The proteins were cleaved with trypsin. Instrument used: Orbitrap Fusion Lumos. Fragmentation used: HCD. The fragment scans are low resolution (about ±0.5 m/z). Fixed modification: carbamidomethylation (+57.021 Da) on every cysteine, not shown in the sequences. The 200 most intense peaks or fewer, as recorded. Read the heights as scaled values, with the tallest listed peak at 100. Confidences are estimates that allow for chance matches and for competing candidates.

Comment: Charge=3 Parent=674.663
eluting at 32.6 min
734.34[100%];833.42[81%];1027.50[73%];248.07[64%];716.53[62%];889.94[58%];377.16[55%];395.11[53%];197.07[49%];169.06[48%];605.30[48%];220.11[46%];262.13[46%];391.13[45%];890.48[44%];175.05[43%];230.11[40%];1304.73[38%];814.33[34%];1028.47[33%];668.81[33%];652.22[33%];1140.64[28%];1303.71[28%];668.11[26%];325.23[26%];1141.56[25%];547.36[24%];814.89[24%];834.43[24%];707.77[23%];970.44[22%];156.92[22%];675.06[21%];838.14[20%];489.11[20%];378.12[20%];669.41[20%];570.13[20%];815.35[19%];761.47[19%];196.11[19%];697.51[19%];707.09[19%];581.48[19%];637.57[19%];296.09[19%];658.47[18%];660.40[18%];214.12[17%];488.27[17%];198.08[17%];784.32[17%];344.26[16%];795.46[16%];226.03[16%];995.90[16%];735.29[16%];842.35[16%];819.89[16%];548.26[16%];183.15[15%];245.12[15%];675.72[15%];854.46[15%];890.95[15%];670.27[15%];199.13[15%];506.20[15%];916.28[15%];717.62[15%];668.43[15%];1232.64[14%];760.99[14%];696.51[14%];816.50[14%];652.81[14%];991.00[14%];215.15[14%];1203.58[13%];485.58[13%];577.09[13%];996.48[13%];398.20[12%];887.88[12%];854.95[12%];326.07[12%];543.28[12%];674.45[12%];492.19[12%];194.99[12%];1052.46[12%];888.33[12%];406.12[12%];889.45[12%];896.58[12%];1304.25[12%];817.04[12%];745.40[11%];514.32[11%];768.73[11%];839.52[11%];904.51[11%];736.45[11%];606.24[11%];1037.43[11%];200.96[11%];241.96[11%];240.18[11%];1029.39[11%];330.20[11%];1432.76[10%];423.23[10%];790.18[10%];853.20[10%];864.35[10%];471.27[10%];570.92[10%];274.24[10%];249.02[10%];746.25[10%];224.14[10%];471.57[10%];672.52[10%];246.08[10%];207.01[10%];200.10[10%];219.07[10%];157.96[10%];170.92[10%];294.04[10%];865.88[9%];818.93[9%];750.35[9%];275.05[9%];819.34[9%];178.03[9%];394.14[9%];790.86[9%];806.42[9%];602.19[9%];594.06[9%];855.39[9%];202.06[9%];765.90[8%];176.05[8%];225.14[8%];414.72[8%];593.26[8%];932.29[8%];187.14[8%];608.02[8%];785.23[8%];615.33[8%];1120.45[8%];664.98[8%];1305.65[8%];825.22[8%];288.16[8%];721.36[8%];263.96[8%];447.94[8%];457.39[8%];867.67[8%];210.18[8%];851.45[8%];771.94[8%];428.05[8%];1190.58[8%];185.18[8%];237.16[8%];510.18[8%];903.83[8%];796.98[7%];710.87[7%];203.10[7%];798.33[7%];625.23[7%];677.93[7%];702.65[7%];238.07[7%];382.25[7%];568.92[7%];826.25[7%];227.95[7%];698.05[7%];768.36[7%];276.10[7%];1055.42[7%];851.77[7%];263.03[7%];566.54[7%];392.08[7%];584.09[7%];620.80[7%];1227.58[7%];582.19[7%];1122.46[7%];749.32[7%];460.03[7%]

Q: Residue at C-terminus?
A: Arginine, symbol R.

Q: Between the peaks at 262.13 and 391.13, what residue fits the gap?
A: The distance between the peaks is 129.00, which fits the residue mass of glutamate (E), 129.04.

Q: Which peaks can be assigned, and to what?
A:
175.05 → y1
220.11 → a2
230.11 → b2-H2O
248.07 → b2
262.13 → y2
377.16 → b3-H2O
378.12 → b3-H2O iso1
391.13 → y3
392.08 → y3 iso1
395.11 → b3
492.19 → b4
506.20 → y4
514.32 → y9 2+
605.30 → y5
606.24 → y5 iso1
652.22 → y11 2+
668.81 → prec-H2O 3+
716.53 → y12 2+
734.34 → y6
735.29 → y6 iso1
765.90 → y13 2+
814.33 → y14 2+
833.42 → y7
834.43 → y7 iso1
970.44 → y8
1027.50 → y9
1028.47 → y9 iso1
1052.46 → b9
1140.64 → y10
1141.56 → y10 iso1
1303.71 → y11

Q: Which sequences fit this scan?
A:
#1 CSFPVKYLGHVEVDESR (prob. 0.99)